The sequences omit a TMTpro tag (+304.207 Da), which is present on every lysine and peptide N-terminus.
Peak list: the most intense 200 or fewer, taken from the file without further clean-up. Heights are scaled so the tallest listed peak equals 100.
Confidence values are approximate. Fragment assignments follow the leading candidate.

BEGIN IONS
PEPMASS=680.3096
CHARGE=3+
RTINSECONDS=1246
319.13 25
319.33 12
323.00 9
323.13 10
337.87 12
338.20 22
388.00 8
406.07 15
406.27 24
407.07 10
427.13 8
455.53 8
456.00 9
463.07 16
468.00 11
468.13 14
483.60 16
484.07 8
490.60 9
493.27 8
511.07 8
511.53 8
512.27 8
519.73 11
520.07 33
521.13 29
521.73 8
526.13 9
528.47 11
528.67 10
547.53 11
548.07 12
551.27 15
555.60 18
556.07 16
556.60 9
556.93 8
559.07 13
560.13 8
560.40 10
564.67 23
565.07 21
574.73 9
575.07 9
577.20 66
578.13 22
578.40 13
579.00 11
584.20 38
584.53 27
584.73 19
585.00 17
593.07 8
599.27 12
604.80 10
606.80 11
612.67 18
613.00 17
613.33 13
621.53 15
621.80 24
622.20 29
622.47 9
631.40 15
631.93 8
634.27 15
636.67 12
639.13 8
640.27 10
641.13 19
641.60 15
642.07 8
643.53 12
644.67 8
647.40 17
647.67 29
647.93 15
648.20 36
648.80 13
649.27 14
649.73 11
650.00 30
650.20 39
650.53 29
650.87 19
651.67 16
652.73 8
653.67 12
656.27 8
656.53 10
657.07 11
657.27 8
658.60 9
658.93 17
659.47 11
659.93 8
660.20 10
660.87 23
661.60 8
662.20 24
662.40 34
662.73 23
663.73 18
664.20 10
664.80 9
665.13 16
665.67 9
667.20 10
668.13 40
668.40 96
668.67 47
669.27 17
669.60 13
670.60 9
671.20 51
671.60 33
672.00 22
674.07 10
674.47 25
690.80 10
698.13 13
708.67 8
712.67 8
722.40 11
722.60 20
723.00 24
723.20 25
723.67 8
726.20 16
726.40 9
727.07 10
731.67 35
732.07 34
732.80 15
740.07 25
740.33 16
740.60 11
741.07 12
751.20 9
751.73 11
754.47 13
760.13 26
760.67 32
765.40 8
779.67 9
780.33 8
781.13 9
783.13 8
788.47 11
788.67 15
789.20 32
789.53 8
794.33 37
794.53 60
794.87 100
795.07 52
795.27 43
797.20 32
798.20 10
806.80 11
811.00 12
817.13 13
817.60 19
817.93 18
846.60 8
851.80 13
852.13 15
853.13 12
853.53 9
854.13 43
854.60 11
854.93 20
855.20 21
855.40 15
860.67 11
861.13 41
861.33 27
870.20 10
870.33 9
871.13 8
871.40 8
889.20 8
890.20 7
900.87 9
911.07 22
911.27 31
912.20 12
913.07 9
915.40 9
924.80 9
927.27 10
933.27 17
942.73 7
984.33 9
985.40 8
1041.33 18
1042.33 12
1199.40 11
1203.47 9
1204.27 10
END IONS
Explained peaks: 319.13 = y3 +GSR, 406.07 = y4 +S, 463.07 = y5 +G, 520.07 = y6 +G, 577.20 = y7 +G, 797.20 = y9 +GY, 854.13 = y10 +G, 911.27 = y11 +G, 870.20 = b7, 927.27 = b8 +G, 984.33 = b9 +G, 1041.33 = b10 +G, 593.07 = b12²⁺ +SG, 621.80 = b13²⁺ +G, 650.00 = b14²⁺ +G, 731.67 = b15²⁺ +Y, 760.67 = b16²⁺ +G, 789.20 = b17²⁺ +G, 861.13 = b19²⁺ +GS, 388.00 = y4-H2O, 795.27 = b6-H2O, 584.20 = b12-H2O²⁺, 578.13 = y7+i, 798.20 = y9+i, 912.20 = y11+i, 1042.33 = b10+i
ID: GSGGSYGGGGSGGGYGGGSGSR [confident, 99%]
Modified residues: only the fixed ones | Chemical formula: C75[13C]7H124N26[15N]2O33 | Monoisotopic mass: 2037.9061 Da | Cleavages seen: 13 of 21 | Protein: Keratin, type I cytoskeletal 9 (KRT9, P35527) | Cleavage: one end was not made by the enzyme | Residues the ladder does not order: G1-G7, G20-R22

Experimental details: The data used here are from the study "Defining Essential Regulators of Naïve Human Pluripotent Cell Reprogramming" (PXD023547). Source organism: Homo sapiens. Sample details: material: pluripotent stem cell chromatin; extract: anti-PCGF3+5 chromatin immunoprecipitation (RIME). Digestion was done with trypsin. Precursors were fragmented using CID; instrument: Orbitrap Fusion Lumos. Fragment tolerance: 0.5 m/z.